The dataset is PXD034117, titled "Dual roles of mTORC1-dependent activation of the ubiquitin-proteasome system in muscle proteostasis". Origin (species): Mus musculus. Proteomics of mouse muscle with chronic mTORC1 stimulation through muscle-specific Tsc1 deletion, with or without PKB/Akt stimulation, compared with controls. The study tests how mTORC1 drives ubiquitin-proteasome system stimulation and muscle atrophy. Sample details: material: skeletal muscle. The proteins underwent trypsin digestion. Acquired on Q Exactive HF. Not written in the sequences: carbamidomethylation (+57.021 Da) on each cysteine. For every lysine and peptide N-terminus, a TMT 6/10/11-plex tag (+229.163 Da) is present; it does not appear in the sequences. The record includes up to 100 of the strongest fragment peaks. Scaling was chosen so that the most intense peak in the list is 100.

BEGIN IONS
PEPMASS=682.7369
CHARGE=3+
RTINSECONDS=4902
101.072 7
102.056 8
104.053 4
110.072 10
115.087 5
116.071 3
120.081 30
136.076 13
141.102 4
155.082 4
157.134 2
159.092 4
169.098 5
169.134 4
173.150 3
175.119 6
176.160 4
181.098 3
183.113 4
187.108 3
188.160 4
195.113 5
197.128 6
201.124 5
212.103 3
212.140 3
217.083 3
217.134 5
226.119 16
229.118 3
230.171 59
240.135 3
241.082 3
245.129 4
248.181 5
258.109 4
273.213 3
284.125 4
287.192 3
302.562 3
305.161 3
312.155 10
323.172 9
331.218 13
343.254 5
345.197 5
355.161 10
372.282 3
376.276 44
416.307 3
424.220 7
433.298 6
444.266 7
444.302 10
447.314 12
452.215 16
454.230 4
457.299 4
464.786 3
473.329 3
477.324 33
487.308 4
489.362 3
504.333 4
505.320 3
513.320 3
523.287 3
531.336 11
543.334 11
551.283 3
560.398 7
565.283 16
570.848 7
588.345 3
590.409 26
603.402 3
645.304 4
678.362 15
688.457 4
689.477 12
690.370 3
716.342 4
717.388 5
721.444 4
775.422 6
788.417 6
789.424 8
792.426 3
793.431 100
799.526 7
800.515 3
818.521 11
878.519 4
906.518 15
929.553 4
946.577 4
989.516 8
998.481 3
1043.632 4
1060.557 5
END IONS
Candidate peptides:
1) TISFDIPPQEVLTK [very strong, 99%]
Formula: C89[13C]8H158N18[15N]2O27 | Precursor error: +3.6 ppm | Matched intensity: 61% | Bonds covered: 12 of 13 | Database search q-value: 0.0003
What each peak is: 101.072 is immonium Q | 102.056 is immonium E | 120.081 is immonium F | 183.113 is int(IS-H2O) | 195.113 is int(PP) | 201.124 is int(IS) | 226.119 is int(PQ) | 229.118 is int(DI) | 230.171 is whole tag | 258.109 is int(QE) | 287.192 is y3-NH3(2+) | 323.172 is int(PPQ) | 331.218 is b1 | 355.161 is int(PQE) | 376.276 is y1 | 416.307 is a2 | 444.302 is b2 | 452.215 is int(PPQE) | 454.230 is int(PQEV) | 464.786 is y6-H2O(2+) | 477.324 is y2 | 513.320 is b3-H2O | 531.336 is b3 | 551.283 is int(PPQEV) | 570.848 is y8(2+) | 590.409 is y3 | 689.477 is y4 | 775.422 is b5-H2O | 793.431 is b5 | 800.515 is y5-H2O | 818.521 is y5 | 878.519 is a6 | 906.518 is b6 | 929.553 is y6-NH3 | 946.577 is y6 | 1043.632 is y7